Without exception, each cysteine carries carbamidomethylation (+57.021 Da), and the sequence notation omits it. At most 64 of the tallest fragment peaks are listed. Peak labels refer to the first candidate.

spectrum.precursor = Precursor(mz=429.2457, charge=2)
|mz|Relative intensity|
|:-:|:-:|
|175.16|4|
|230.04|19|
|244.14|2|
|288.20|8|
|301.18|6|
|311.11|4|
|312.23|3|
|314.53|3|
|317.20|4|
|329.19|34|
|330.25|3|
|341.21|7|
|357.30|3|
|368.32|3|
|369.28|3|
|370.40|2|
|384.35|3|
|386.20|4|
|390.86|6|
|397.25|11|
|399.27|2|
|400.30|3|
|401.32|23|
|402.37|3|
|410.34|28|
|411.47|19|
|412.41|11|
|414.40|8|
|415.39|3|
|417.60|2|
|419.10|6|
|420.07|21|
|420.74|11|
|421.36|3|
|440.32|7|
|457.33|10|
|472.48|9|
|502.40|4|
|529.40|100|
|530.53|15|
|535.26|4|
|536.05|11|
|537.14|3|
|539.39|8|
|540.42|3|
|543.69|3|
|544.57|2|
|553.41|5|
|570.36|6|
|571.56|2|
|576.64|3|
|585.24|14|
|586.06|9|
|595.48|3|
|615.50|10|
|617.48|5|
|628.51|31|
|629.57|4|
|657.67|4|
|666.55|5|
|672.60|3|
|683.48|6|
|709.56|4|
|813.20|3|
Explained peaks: y1 = 175.16, b2 = 230.04, y2 = 288.20, a3 = 301.18, b3-H2O = 311.11, b3 = 329.19, y3-NH3 = 384.35, b4 = 386.20, y3 = 401.32, y3 isotope = 402.37, p-H2O^2 = 420.07, b5-NH3 = 440.32, b5 = 457.33, y4 = 472.48, y5 = 529.40, y5 isotope = 530.53, b6-NH3 = 553.41, b6 = 570.36, y6 = 628.51, y6 isotope = 629.57, b7 = 683.48
Putative peptide: DNVGALLR
Probability: 0.99
Also possible: none in contention
PTMs: none
Precursor mass error: +0.2 ppm
Intensity explained: 56%
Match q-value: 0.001
Source protein: Elongation factor Tu (tuf, Q6MU81)
Cleavage: one end was not made by the enzyme

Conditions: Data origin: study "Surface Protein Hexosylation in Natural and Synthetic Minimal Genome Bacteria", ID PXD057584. The study covers Mycoplasmoides genitalium G37 and Mycoplasma mycoides subsp. capri str. GM12. Sample conditions: strain: JCVI-Syn3A; material: membrane-enriched cell fraction; genotype: synthetic minimal genome; medium: SP4 medium with 3 mg/mL maltose; time: stationary phase; extract: trypsin/Lys-C digest, C18 cleanup. Cleavage enzyme: trypsin. Acquired on LTQ Orbitrap Velos Pro. Fragment masses are of low resolution, good to about 0.5 m/z.